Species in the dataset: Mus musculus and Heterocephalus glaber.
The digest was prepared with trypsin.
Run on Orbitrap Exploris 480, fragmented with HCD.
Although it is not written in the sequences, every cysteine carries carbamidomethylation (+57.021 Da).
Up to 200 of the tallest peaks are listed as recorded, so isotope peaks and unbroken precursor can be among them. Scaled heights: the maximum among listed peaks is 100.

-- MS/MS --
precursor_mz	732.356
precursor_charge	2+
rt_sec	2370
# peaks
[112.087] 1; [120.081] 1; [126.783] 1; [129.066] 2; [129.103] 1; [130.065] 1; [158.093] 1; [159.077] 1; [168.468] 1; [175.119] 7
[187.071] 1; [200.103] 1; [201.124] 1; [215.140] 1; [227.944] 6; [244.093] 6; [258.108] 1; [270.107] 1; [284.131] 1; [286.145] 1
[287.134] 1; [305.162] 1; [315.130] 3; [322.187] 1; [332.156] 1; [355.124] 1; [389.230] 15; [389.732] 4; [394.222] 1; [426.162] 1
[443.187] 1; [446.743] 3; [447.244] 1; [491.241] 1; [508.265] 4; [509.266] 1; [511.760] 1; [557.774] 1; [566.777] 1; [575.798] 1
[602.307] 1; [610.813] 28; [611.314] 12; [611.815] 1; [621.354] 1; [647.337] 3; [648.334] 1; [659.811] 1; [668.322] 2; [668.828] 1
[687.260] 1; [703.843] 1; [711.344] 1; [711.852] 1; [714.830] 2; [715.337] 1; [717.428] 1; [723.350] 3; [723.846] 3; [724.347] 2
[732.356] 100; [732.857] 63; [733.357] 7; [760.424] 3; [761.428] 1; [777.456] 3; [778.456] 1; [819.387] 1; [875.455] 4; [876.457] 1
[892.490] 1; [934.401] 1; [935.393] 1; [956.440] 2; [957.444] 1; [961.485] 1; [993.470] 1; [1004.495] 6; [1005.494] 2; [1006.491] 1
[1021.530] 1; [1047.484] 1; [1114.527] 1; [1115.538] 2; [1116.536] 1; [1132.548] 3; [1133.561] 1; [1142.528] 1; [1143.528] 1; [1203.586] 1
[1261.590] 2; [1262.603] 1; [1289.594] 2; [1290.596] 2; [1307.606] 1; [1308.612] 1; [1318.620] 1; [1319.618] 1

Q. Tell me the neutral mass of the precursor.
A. Evaluating 2 × (m/z − 1.00728) gives 1462.697 Da.

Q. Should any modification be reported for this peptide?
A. No.

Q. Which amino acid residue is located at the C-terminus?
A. That is arginine (R).

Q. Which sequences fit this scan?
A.
* GADAQEDLRWFR | 99%

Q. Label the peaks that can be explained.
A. y1 = 175.12, y2 = 322.19, y3 = 508.27, y5 = 777.46, y6 = 892.49, y6(2+) = 446.74, y7 = 1021.53, y9(2+) = 610.81, y10(2+) = 668.32, y11(2+) = 703.84, b2 = 129.07, b3 = 244.09, b4 = 315.13, b5 = 443.19, b7 = 687.26, b9 = 956.44, b10 = 1142.53, b11 = 1289.59, y1-17 = 158.09, y2-17 = 305.16, y3-17 = 491.24, y4-17 = 647.34, y5-17 = 760.42, y6-17 = 875.46, y7-17 = 1004.50, y8-17 = 1132.55, y8-17(2+) = 566.78, y9-17 = 1203.59, y9-17(2+) = 602.31, y10-17 = 1318.62, y10-17(2+) = 659.81, b5-17 = 426.16, a4 = 287.13, a10 = 1114.53, a11 = 1261.59, prec-18(2+) = 723.35, prec-17(2+) = 723.85, prec(2+) = 732.36, int AD-28 = 159.08, int AD = 187.07, int AQ = 200.10, int QE = 258.11, imm(R-17) = 112.09, imm(F) = 120.08, y6(2+)+i = 447.24, y3+i = 509.27, y9(2+)+i = 611.31, y9(2+)+2i = 611.82, y10(2+)+i = 668.83, prec-17(2+)+i = 724.35, prec(2+)+i = 732.86, prec(2+)+2i = 733.36, y5-17+i = 761.43, y5+i = 778.46, y6-17+i = 876.46, b9+i = 957.44, y7-17+i = 1005.49, y7-17+2i = 1006.49, y8-17+i = 1133.56, b10+i = 1143.53, a11+i = 1262.60, b11+i = 1290.60, y10-17+i = 1319.62

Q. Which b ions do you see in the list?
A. b2, b3, b4, b5, b7, b9, b10 and b11.

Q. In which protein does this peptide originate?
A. Protein kinase C and casein kinase substrate in neurons protein 1 (Pacsin1, Q61644, Mus musculus), residues 274 to 285 (shared; other genes: 2).